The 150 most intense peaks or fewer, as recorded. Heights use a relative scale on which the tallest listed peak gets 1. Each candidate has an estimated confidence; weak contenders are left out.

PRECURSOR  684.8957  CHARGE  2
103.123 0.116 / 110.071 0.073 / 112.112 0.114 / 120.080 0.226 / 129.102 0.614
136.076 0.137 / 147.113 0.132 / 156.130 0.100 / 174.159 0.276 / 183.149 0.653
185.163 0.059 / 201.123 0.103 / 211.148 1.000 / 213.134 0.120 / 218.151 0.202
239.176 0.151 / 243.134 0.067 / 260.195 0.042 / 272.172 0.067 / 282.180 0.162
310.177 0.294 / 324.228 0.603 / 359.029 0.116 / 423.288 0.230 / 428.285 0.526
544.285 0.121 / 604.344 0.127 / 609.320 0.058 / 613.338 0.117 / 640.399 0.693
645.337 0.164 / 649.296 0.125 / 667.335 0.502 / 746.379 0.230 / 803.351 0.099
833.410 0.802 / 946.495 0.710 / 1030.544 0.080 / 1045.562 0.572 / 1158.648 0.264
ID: [Delta:H(2)C(2)]-ALIVLSTTGNTPR (probable, 85%); alternatively none of these (outside chance, 15%)
Monoisotopic mass: 1367.7773 Da
Precursor error: -0.3 ppm
Cleavages seen: 8 of 12
Observed mass: 1367.777 Da
Stretches of unproven order: A1-L2, G9-T11, P12-R13
What each peak is: a2+ at 183.149 | LS internal at 201.123 | y2+ at 272.172 | b3+ at 324.228 | y5+ at 544.285 | y6+ at 645.337 | y7+ at 746.379 | y8+ at 833.410 | y9+ at 946.495 | y10+ at 1045.562 | y11+ at 1158.648

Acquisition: Protease used: trypsin.